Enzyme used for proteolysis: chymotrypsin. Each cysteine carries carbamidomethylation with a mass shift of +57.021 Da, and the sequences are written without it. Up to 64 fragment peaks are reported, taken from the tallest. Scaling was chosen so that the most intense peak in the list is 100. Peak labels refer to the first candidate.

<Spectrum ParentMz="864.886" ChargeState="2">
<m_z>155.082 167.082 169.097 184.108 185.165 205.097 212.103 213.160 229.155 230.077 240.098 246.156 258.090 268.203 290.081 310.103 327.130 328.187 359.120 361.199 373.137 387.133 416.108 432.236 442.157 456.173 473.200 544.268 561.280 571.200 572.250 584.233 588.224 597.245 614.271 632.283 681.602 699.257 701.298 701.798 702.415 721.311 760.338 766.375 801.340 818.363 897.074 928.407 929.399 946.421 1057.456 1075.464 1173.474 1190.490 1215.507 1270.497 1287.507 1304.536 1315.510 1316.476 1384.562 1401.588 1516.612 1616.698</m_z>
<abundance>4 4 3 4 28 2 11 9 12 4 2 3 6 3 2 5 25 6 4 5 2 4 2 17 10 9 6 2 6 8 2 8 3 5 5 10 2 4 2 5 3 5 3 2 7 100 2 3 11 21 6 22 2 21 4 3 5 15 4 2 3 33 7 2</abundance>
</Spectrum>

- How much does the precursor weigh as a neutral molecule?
  From (m/z − 1.00728) × 2 we get 1727.757 Da.

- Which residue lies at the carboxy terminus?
  W (tryptophan).

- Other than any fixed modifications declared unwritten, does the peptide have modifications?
  No, none.

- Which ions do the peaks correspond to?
  184.108 internal PN-CO, 185.165 a2, 205.097 y1, 212.103 internal PN, 213.160 b2, 230.077 internal ND, 258.090 internal PC, 290.081 internal CE, 327.130 internal DPN, 328.187 b3, 359.120 internal NDE, 361.199 y2, 373.137 internal DEQ, 387.133 internal PCE, 432.236 y3, 442.157 internal DPND, 456.173 internal PNDE, 561.280 y4, 584.233 internal PNDEQ, 614.271 internal PCEAR, 701.298 y11 2+, 721.311 y5, 801.340 y6-NH3, 818.363 y6, 928.407 y7-H2O, 929.399 y7-NH3, 946.421 y7, 1057.456 y8-H2O, 1075.464 y8, 1173.474 y9-NH3, 1190.490 y9, 1287.507 y10-NH3, 1304.536 y10, 1384.562 y11-NH3, 1401.588 y11, 1516.612 y12

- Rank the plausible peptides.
  LVDPNDEQPCEARW
Posterior probability: 99%
Next best: none

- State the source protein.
  Large ribosomal subunit protein uL24m (mrpl-24, P91353), residues 180 to 193.

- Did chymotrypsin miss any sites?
  1, namely after L1.

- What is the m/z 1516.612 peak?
  What appears at m/z 1516.612 is y12, namely the last 12 residues (DPNDEQPCEARW), charge 1+.